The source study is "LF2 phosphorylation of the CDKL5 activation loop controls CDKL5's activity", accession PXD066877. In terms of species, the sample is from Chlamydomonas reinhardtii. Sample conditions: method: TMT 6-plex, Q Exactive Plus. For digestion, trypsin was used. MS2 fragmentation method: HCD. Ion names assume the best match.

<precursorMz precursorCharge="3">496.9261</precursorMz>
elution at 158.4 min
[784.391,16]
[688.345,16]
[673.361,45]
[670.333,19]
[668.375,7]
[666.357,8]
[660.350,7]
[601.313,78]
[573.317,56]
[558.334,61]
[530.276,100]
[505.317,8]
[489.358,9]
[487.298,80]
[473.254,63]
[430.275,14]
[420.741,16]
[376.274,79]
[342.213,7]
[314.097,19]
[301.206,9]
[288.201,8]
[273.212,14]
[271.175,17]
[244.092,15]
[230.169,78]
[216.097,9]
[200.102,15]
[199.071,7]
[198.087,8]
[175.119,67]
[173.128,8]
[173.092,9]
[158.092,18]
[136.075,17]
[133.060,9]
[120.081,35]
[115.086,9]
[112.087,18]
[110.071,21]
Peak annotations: 112.09 [immonium R-NH3], 158.09 [y1-NH3], 175.12 [y1], 198.09 [int. SQ-H2O], 200.10 [int. AGA], 216.10 [int. SQ], 230.17 [intact tag], 244.09 [int. QD], 271.18 [y2-NH3], 273.21 [a1], 288.20 [y2], 301.21 [b1], 342.21 [y3-NH3], 430.28 [y4], 473.25 [b3], 487.30 [y5], 530.28 [b4], 558.33 [y6], 573.32 [a5], 601.31 [b5], 660.35 [a6], 670.33 [b6-H2O], 673.36 [y7], 688.35 [b6], 784.39 [y8-NH3]
Ranking:
1. (tmt)-AGDGASQDAGAALR: 0.99
Calculated monoisotopic mass: 1487.7531 Da; Explained intensity: 76%; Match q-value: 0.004; Protein's organism: Chlamydomonas reinhardtii; Precursor neutral mass: 1487.756 Da